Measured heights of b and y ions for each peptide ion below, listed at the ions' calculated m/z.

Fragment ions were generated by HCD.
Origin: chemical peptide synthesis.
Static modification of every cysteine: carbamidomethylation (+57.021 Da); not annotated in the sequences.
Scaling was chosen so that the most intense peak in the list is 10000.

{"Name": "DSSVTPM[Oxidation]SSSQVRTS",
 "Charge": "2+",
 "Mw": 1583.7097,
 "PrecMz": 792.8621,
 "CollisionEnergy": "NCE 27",
 "m_z": [203.0663, 290.0983, 363.1987, 389.1667, 462.2671, 490.2144, 548.2586, 590.3256, 598.7824, 648.3167, 677.3577, 691.8326, 740.3408, 764.3897, 851.4218, 998.4572, 1095.5099, 1196.5576, 1222.5256, 1295.6260],
 "i": [200, 800, 1200, 1200, 400, 2900, 8398, 200, 4399, 300, 600, 400, 300, 600, 1000, 500, 10000, 3301, 200, 200],
 "ion": ["b2", "b3", "y3", "b4", "y4", "b5", "y10^2", "y5", "y11^2", "y12^2", "y6", "y13^2", "b14^2", "y7", "y8", "y9", "y10", "y11", "b12", "y12"]}

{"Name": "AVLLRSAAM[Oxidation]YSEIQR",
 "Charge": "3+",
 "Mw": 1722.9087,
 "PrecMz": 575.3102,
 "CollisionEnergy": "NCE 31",
 "m_z": [171.1128, 175.1190, 284.1969, 303.1775, 416.2616, 465.2655, 471.7211, 545.3042, 553.3820, 632.3362, 664.3248, 711.4512, 720.8668, 777.4089, 782.4883, 795.3995, 826.9431, 929.5237, 942.4349, 1013.4720],
 "i": [2000, 600, 300, 300, 800, 200, 200, 1200, 100, 2600, 800, 500, 2800, 10000, 1200, 2400, 400, 1000, 200, 200],
 "ion": ["b2", "y1", "b3", "y2", "y3", "b9^2", "y7^2", "y4", "b5", "y5", "y11^2", "b7", "y12^2", "y13^2", "b8", "y6", "y14^2", "b9", "y7", "y8"]}

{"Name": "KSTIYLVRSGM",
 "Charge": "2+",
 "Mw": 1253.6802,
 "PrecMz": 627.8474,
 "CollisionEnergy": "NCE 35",
 "m_z": [150.0583, 216.1343, 294.1118, 317.1819, 430.2660, 450.2129, 481.2951, 549.2814, 553.3218, 593.3293, 662.3654, 706.4134, 805.4818, 825.4287, 938.5128, 1039.5604, 1126.5925],
 "i": [357, 1964, 179, 714, 893, 1607, 179, 2679, 179, 357, 4464, 357, 179, 10000, 3391, 4643, 6251],
 "ion": ["y1", "b2", "y3", "b3", "b4", "y4", "b8^2", "y5", "b10^2", "b5", "y6", "b6", "b7", "y7", "y8", "y9", "y10"]}

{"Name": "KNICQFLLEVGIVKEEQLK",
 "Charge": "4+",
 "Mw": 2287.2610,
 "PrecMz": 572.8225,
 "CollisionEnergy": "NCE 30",
 "m_z": [147.1128, 260.1969, 322.6629, 356.2292, 396.1971, 437.2556, 462.2730, 493.7977, 516.2599, 517.2980, 522.3084, 571.8426, 573.8024, 636.3639, 644.3185, 646.3406, 692.9059, 749.4480, 774.4356, 791.3868, 822.9822, 873.5040, 886.4924, 904.4709, 986.5881, 1043.6095, 1142.6780],
 "i": [900, 400, 700, 1000, 600, 400, 200, 200, 600, 600, 1700, 3101, 1400, 5000, 3101, 700, 10000, 3999, 1000, 3101, 900, 1500, 300, 1000, 500, 1200, 500],
 "ion": ["y1", "y2", "b5^2", "b3", "b6^2", "y7^2", "y12^3", "y8^2", "b4", "y4", "y9^2", "y10^2", "b9^2", "y11^2", "b5", "y5", "y12^2", "y13^2", "y6", "b6", "y14^2", "y7", "b15^2", "b7", "y8", "y9", "y10"]}

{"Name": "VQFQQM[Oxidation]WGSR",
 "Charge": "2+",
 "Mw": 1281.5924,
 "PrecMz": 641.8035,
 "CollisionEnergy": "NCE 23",
 "m_z": [175.1190, 228.1343, 262.1510, 319.1725, 375.2027, 454.7058, 503.2613, 505.2518, 528.2400, 592.2693, 631.3198, 652.2872, 778.3552, 780.3458, 908.4043, 964.4346, 1021.4560, 1055.4728],
 "i": [400, 6699, 300, 1500, 1300, 100, 400, 1300, 4399, 2200, 400, 1300, 500, 2400, 2600, 500, 100, 10000],
 "ion": ["y1", "b2", "y2", "y3", "b3", "y7^2", "b4", "y4", "y8^2", "y9^2", "b5", "y5", "b6", "y6", "y7", "b7", "b8", "y8"]}

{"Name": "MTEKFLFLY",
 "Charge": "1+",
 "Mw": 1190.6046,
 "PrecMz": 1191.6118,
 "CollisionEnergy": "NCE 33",
 "m_z": [233.0954, 295.1652, 362.1380, 490.2330, 637.3014, 750.3855, 830.4811, 897.4539, 959.5237, 1010.5380],
 "i": [1000, 200, 1801, 3301, 10000, 7300, 700, 4399, 200, 2100],
 "ion": ["b2", "y2", "b3", "b4", "b5", "b6", "y6", "b7", "y7", "b8"]}

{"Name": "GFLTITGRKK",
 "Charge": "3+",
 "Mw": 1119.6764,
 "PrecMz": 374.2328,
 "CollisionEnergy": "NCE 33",
 "m_z": [147.1128, 205.0972, 275.2078, 295.1927, 351.7347, 402.2585, 458.8005, 488.3304, 589.3780, 702.4621, 803.5098],
 "i": [700, 1600, 300, 900, 2000, 3601, 1899, 2100, 10000, 3899, 1700],
 "ion": ["y1", "b2", "y2", "y5^2", "y6^2", "y7^2", "y8^2", "y4", "y5", "y6", "y7"]}

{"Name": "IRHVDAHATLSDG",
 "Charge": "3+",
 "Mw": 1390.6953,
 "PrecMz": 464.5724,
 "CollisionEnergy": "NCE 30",
 "m_z": [191.0663, 270.1924, 278.0983, 311.1770, 346.6956, 407.2514, 415.2250, 450.7436, 501.2674, 506.3198, 557.8094, 601.3254, 621.3467, 658.8389, 692.3839, 829.4427, 900.4799, 1001.5275],
 "i": [4673, 435, 544, 435, 109, 761, 7393, 7280, 10000, 326, 1957, 1740, 3262, 2283, 1848, 1087, 326, 109],
 "ion": ["y2", "b2", "y3", "b5^2", "b6^2", "b3", "b7^2", "b8^2", "b9^2", "b4", "b10^2", "b11^2", "b5", "b12^2", "b6", "b7", "b8", "b9"]}

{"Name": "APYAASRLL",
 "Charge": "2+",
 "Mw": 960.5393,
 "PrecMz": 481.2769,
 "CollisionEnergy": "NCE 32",
 "m_z": [132.1019, 169.0972, 332.1605, 359.1876, 397.2320, 401.2871, 403.1976, 445.7584, 488.3191, 559.3562, 630.3933, 717.3679, 793.4567, 830.4519, 890.5094],
 "i": [500, 2400, 1500, 200, 100, 200, 600, 3401, 1300, 4700, 10000, 200, 9600, 100, 700],
 "ion": ["y1", "b2", "b3", "b7^2", "y7^2", "y3", "b4", "y8^2", "y4", "y5", "y6", "b7", "y7", "b8", "y8"]}

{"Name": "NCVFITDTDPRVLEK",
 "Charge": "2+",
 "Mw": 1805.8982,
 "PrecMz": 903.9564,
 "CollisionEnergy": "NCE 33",
 "m_z": [147.1128, 275.0808, 374.1493, 521.2177, 634.3018, 741.4617, 957.5364, 1072.5634, 1173.6110, 1286.6951, 1433.7634, 1532.8319],
 "i": [100, 3899, 3601, 1200, 300, 10000, 400, 400, 1600, 800, 1100, 300],
 "ion": ["y1", "b2", "b3", "b4", "b5", "y6", "y8", "y9", "y10", "y11", "y12", "y13"]}

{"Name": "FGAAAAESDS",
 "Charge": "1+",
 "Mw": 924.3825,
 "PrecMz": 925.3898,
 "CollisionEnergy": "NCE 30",
 "m_z": [205.0972, 221.0768, 276.1343, 308.1089, 347.1714, 418.2085, 437.1514, 489.2456, 508.1885, 579.2256, 618.2882, 650.2628, 705.3203, 820.3472],
 "i": [2100, 800, 8301, 2000, 8501, 10000, 1100, 5298, 1700, 800, 2500, 400, 900, 900],
 "ion": ["b2", "y2", "b3", "y3", "b4", "b5", "y4", "b6", "y5", "y6", "b7", "y7", "b8", "b9"]}

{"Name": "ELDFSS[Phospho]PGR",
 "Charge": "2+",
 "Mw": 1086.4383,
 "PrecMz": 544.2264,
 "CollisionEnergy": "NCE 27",
 "m_z": [175.1190, 232.1404, 243.1339, 329.1932, 358.1609, 365.6496, 423.1631, 479.7051, 496.1915, 583.2236, 730.2920, 845.3189],
 "i": [1400, 400, 2500, 7402, 1400, 1899, 900, 600, 4099, 10000, 4800, 9902],
 "ion": ["y1", "y2", "b2", "y3", "b3", "y6^2", "y7^2", "y8^2", "y4", "y5", "y6", "y7"]}

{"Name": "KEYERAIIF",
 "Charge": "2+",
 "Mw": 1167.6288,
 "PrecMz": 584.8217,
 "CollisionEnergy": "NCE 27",
 "m_z": [166.0863, 258.1448, 279.1703, 389.1981, 421.2082, 445.7402, 502.2822, 550.2507, 619.3926, 706.3519, 748.4352, 777.3890, 890.4730, 911.4985, 1003.5571, 1040.5411],
 "i": [1700, 400, 2200, 300, 200, 4900, 10000, 100, 500, 200, 600, 300, 3101, 4099, 1400, 4299],
 "ion": ["y1", "b2", "y2", "b6^2", "b3", "b7^2", "b8^2", "b4", "y5", "b5", "y6", "b6", "b7", "y7", "b8", "y8"]}

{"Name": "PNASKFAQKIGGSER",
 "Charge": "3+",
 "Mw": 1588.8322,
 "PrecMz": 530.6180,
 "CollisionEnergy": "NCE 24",
 "m_z": [175.1190, 212.1030, 283.1401, 304.1616, 309.6639, 370.1721, 373.7114, 391.1936, 422.7192, 437.7407, 448.2150, 473.2592, 486.7667, 498.2671, 505.2365, 543.3087, 546.7935, 571.8195, 610.8409, 618.3206, 645.3355, 654.3569, 689.8755, 708.3675, 716.3726, 746.4155, 746.8970, 844.4312, 945.5112, 972.5261, 1092.5796],
 "i": [1400, 4099, 1801, 200, 400, 500, 1400, 200, 500, 400, 900, 600, 7202, 3301, 10000, 8901, 1801, 900, 1000, 6099, 300, 3201, 7500, 700, 300, 1100, 7100, 700, 200, 400, 200],
 "ion": ["y1", "b2", "b3", "y2", "y6^2", "b4", "y7^2", "y3", "b8^2", "y8^2", "y4", "y9^2", "b9^2", "b5", "y5", "b10^2", "y10^2", "b11^2", "y11^2", "y6", "b6", "y12^2", "y13^2", "b14^2", "b7", "y7", "y14^2", "b8", "y9", "b9", "y10"]}